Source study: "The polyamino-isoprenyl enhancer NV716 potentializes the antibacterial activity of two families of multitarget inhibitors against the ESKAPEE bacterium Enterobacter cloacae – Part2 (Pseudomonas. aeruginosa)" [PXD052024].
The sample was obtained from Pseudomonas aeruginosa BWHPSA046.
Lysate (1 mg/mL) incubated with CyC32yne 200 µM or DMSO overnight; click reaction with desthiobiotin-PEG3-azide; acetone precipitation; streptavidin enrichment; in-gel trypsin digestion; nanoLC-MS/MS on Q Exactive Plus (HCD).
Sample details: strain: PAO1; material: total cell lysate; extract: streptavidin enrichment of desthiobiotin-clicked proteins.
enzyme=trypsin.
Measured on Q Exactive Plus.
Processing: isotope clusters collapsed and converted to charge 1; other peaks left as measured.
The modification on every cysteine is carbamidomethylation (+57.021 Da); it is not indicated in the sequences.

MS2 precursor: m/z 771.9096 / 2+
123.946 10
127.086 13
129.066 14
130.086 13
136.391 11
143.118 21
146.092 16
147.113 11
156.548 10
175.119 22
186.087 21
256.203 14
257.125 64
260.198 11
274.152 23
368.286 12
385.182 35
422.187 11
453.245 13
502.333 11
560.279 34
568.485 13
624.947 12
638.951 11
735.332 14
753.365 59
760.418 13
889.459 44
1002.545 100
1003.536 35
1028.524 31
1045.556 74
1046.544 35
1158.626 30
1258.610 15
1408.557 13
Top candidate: AGQQLGVEEEAK(+43.01)IK, probability 90%
Mods: carbamylation on K12
Monoisotopic mass: 1541.8049 Da
Precursor error: -0.2 ppm
Explained intensity: 40%
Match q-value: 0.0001
Neutral mass: 1541.805 Da
Residues whose order the peaks leave open: A1-G2, G6-V7, A11-K12
Fragment ions:
| m/z | ion |
|---|---|
| 129.066 | b2 |
| 130.086 | y1-NH3 |
| 147.113 | y1 |
| 257.125 | b3 |
| 260.198 | y2 |
| 385.182 | b4 |
| 502.333 | y4 |
| 760.418 | y6 |
| 889.459 | y7 |
| 1028.524 | y9-NH3 |
| 1045.556 | y9 |
| 1158.626 | y10 |